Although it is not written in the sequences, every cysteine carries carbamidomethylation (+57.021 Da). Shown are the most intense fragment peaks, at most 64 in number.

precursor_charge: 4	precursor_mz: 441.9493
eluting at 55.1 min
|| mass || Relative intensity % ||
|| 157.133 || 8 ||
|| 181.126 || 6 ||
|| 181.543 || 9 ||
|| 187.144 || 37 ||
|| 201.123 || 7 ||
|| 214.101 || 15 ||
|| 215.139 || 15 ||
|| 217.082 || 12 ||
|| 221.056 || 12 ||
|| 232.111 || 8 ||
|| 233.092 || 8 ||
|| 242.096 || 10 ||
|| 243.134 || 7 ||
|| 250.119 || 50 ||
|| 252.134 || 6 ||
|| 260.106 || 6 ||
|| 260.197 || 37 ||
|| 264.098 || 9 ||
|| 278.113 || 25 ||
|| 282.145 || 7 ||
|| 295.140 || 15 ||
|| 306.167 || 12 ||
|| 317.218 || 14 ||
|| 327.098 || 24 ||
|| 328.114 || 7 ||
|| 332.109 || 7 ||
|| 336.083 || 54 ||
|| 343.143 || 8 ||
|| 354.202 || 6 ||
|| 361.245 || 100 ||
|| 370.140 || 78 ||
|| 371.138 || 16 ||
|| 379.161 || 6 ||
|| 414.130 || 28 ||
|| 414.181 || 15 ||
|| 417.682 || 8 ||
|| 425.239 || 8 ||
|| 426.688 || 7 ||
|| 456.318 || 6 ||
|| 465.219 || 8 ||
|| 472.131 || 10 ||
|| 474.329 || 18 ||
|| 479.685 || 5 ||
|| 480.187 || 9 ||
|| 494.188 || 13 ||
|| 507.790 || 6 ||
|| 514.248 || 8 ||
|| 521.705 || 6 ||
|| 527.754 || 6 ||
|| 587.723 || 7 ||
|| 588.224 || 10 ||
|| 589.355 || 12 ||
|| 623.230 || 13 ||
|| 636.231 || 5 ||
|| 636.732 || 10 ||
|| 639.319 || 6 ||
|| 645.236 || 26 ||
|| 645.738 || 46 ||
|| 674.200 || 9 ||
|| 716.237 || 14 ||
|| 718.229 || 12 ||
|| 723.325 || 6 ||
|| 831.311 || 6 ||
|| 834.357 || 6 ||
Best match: NYTDEAIETDDLTIK and an aluminium ion in place of three protons (+23.958 Da), position not fixed by the fragments - 90%
Protein match: Proteasome subunit alpha type-7 (PSMA7, O14818)
Residues: 175-189
Protein's organism: Homo sapiens
Matched peaks:
181.13 → y3++
250.12 → a2
260.11 → b2-H2O
260.20 → y2
278.11 → b2
332.11 → int. TDD
361.25 → y3
379.16 → b3
456.32 → y4-H2O
474.33 → y4
494.19 → b4
589.36 → y5
718.23 → b6
831.31 → b7

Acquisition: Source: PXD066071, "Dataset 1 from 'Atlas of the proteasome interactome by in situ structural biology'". organism=Homo sapiens. Experimental condition: treatment: in situ SDA crosslinking with UV; fraction: SEC fraction 9. Proteins were proteolysed with trypsin. Acquisition instrument: Orbitrap Eclipse.